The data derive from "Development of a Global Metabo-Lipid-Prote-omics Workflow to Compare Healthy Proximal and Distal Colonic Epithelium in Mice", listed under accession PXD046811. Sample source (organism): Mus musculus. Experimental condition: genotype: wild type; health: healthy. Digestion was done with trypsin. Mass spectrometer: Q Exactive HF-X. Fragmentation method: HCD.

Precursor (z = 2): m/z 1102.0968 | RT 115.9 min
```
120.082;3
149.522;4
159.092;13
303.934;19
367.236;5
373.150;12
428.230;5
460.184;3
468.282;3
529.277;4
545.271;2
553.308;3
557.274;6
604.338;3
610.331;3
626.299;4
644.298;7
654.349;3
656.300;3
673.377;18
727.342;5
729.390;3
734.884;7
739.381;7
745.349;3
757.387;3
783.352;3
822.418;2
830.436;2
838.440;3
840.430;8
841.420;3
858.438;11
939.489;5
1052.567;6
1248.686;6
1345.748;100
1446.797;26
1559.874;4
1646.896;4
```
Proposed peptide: AIWGESLTPPVLTSFTTGGLR
Est. probability: 0.99
Chemical formula: C101H159N25O30; Mass error: +4.8 ppm; Bonds covered: 10 of 20; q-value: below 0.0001; Order not fixed by the main ion series: A1-G4, P10-V11, S14-F15, T16-R21
Fragment assignments: 604.338 is y6, 838.440 is y8, 939.489 is y9, 1052.567 is y10, 1248.686 is y12, 1345.748 is y13, 673.377 is y13(2+), 1446.797 is y14, 1559.874 is y15, 1646.896 is y16, 428.230 is b4, 557.274 is b5, 644.298 is b6, 757.387 is b7, 858.438 is b8, 626.299 is b6-H2O, 739.381 is b7-H2O, 840.430 is b8-H2O, 529.277 is a5, 729.390 is a7, 830.436 is a8, 373.150 is internal-WGE, 460.184 is internal-WGES, 120.082 is immonium F, 159.092 is immonium W